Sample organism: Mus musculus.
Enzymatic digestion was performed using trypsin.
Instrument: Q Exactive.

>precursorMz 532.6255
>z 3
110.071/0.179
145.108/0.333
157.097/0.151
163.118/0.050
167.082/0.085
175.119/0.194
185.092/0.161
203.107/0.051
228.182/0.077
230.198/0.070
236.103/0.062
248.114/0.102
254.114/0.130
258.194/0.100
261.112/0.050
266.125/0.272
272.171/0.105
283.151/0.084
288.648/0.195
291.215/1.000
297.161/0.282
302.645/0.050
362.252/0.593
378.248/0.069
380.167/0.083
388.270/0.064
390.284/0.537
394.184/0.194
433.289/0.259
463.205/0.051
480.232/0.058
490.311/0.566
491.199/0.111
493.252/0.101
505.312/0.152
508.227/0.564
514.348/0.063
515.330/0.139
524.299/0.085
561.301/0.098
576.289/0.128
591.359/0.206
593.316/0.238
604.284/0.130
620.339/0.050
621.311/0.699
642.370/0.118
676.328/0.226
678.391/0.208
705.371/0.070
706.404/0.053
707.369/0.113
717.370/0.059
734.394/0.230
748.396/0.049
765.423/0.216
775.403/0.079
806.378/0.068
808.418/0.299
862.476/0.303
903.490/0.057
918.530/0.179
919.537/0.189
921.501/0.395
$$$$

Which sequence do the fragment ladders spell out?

Precursor m/z = 532.6255, charge = 3+, neutral mass = 1594.855 Da.

y series, C-terminal end first, starting from the mass of water plus a proton (19.018):
y1 291.215: +272.197 = K(+144.10)
y2 362.252: +71.037 = A
y3 433.289: +71.037 = A
y4 490.311: +57.022 = G
y5 591.359: +101.048 = T
y6 678.391: +87.032 = S
y7 765.423: +87.032 = S
y8 862.476: +97.053 = P
Spacing between the final y ion and MH+: 733.39 = a gap that this step does not resolve

b series, N-terminal end first, starting from the mass of a proton (1.007):
b? 266.125: +265.118 = tentatively H + Q, order unknown
b? 394.184: +128.059 = Q
b? 508.227: +114.043 = N
b? 621.311: +113.084 = L/I
b? 734.394: +113.083 = L/I

These steps get as far as [265.118 Da]QNLLPSSTGAAK(+144.10), leaving the gaps open. L = Leu or Ile.

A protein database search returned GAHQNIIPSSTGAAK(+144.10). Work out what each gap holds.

The gap of 265.118 is GAH, calculated 265.117.
The peptide's calculated mass is 1594.855 Da.

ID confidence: 99%
What each peak is: 110.071 = H immonium, 145.108 = tag ion, 157.097 = int(PS-CO), 167.082 = int(PS-H2O), 185.092 = int(PS), 248.114 = b3-H2O, 266.125 = b3, 291.215 = y1, 302.645 = b6-NH3 2+, 362.252 = y2, 380.167 = int(HQN), 394.184 = b4, 433.289 = y3, 480.232 = a5, 490.311 = y4, 491.199 = b5-NH3, 493.252 = int(HQNI), 508.227 = b5, 591.359 = y5, 593.316 = a6, 604.284 = b6-NH3, 621.311 = b6, 678.391 = y6, 706.404 = a7, 717.370 = b7-NH3, 734.394 = b7, 748.396 = y7-NH3, 765.423 = y7, 862.476 = y8